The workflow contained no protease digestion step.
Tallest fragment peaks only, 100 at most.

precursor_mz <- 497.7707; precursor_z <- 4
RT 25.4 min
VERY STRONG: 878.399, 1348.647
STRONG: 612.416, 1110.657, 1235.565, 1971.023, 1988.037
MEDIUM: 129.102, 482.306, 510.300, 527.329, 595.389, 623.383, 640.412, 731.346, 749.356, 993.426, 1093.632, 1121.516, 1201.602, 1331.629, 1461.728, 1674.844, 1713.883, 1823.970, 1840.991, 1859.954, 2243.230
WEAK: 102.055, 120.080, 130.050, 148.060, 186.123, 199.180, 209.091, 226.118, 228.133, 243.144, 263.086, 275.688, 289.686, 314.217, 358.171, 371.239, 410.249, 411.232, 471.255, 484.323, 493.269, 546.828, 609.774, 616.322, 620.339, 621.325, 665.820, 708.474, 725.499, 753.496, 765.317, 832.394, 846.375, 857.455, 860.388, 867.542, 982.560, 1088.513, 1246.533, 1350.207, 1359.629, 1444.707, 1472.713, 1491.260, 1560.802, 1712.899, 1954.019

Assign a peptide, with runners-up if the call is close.
KGKNVLINKDIRCKDDE - confident, 99%

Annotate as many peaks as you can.
102.06 (immonium E) | 130.05 (y1-H2O) | 148.06 (y1) | 186.12 (b2) | 228.13 (int. IN) | 243.14 (int. KN) | 263.09 (y2) | 314.22 (b3) | 358.17 (int. NKD) | 410.25 (b4-H2O) | 411.23 (b4-NH3) | 471.26 (int. INKD) | 493.27 (precursor-H2O++++) | 510.30 (b5-NH3) | 527.33 (b5) | 546.83 (b10-H2O++) | 609.77 (y10-NH3++) | 612.42 (a6) | 623.38 (b6-NH3) | 640.41 (b6) | 665.82 (y11-H2O++) | 725.50 (a7) | 753.50 (b7) | 765.32 (y6) | 860.39 (y7-H2O) | 867.54 (b8) | 878.40 (y7) | 993.43 (y8) | 1093.63 (b10-NH3) | 1110.66 (b10) | 1121.52 (y9) | 1235.57 (y10) | 1331.63 (y11-NH3) | 1348.65 (y11) | 1444.71 (y12-NH3) | 1461.73 (y12) | 1560.80 (y13) | 1674.84 (y14) | 1823.97 (b16-NH3) | 1840.99 (b16) | 1859.95 (y16)

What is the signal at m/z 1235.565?
m/z 1235.565 is identified as y10, representing the last 10 residues (NKDIRCKDDE), charge 1+.

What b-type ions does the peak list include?
b2, b3, b5, b6, b7, b8, b10 and b16.

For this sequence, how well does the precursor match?
The error is +0.8 ppm, given a calculated m/z of 497.7703.